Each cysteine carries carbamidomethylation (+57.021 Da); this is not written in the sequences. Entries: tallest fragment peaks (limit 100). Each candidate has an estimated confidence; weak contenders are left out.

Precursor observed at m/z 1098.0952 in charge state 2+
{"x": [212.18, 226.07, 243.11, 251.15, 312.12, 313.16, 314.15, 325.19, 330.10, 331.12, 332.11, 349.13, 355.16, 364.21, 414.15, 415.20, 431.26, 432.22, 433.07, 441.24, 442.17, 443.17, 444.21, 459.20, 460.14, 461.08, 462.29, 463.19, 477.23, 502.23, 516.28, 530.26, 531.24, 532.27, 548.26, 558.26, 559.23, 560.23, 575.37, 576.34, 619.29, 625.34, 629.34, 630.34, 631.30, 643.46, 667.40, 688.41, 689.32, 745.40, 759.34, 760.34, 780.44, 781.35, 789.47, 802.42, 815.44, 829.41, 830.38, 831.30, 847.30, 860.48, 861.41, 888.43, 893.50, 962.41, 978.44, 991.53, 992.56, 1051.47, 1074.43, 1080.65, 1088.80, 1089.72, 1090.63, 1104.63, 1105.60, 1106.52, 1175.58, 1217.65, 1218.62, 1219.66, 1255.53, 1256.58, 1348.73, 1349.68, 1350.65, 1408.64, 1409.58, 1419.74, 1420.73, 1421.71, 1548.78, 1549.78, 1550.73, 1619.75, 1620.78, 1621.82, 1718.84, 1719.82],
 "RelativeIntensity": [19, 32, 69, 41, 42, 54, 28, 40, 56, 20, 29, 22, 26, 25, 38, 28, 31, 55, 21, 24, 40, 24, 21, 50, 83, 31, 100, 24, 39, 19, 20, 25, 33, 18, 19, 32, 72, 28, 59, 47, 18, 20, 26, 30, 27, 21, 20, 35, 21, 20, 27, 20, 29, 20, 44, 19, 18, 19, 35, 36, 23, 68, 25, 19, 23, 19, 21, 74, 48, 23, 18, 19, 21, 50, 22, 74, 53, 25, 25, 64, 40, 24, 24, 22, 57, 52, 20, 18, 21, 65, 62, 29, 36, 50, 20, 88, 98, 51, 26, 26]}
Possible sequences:
1) QNSFVAEAMLLMATILHLGK[Label:13C(6)15N(2)] (prob. 0.99)
Mods: a heavy SILAC label on K20
Chemical formula: C92[13C]6H163N23[15N]2O27S2
Calculated mass: 2194.1734 Da
Precursor mass error: +1.1 ppm
Protein's organism: Homo sapiens
Measured neutral mass: 2194.176 Da
Order not shown by the fragments: Q1-N2, G19-K20
Interpreted peaks:
462.29 y4
1620.78 b15
1619.75 y15
460.14 b4-NH3
991.53 y9
1104.63 y10
559.23 b5-NH3
243.11 b2
860.48 y8
1419.74 y13
1217.65 y11
1420.73 y13 iso1
575.37 y5
1348.73 y12
330.10 b3
313.16 b3-NH3
1105.60 y10 iso1
1349.68 y12 iso1
1621.82 b15 iso1
459.20 b4-H2O
992.56 y9 iso1
789.47 y7
312.12 b3-H2O
325.19 y3
1218.62 y11 iso1
477.23 b4
1548.78 y14
688.41 y6
830.38 b8-NH3
558.26 b5-H2O
226.07 b2-NH3
461.08 b4-NH3 iso1
630.34 b6-NH3
560.23 b5-NH3 iso1
759.34 b7-NH3
1719.82 y16 iso1
629.34 b6-H2O
1718.84 y16
861.41 y8 iso1
463.19 y4 iso1
847.30 b8
978.44 b9
212.18 y2
829.41 b8-H2O
548.26 a5
619.29 a6
1074.43 b10-NH3

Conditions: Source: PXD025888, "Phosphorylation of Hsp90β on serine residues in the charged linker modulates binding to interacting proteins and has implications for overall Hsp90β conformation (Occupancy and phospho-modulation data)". Sampled organism(s): Homo sapiens. MS/MS acquired on Orbitrap Fusion. The fragment scans are low resolution (about ±0.5 m/z).